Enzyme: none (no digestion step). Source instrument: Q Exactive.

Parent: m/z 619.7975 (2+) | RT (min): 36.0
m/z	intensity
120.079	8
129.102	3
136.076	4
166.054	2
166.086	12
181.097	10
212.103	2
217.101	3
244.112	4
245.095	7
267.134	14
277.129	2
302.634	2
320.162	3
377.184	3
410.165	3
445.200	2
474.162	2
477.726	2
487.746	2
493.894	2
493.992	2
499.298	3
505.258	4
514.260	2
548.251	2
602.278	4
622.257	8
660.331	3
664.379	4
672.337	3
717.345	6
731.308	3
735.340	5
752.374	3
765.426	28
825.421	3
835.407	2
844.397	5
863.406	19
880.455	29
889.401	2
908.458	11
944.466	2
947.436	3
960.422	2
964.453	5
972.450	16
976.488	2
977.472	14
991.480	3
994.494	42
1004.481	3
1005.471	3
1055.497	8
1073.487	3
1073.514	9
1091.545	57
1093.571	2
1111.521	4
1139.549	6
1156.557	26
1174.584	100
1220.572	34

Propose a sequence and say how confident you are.
#1 M[Oxidation]PNDTRLQTF (very strong, 99%)

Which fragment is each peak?
mz,ion
166.086,y1
267.134,y2
664.379,y5
765.426,y6
880.455,y7
994.494,y8
1091.545,y9
245.095,b2
474.162,b4
731.308,b6
844.397,b7
972.450,b8
1073.514,b9
377.184,y3-H2O
976.488,y8-H2O
977.472,y8-NH3
181.097,b2-CH4SO
410.165,b4-CH4SO
908.458,b8-CH4SO
477.726,b8-H2O++
1055.497,b9-H2O
217.101,a2
944.466,a8
212.103,PN internal
499.298,TRLQ internal
120.079,imm F

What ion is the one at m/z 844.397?
Ion: b7. m/z: 844.397. Corresponds to the first 7 residues (MPNDTRL), charge 1+.

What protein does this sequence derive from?
Ryanodine receptor 2 (RYR2, Q92736), residues 4109 to 4118.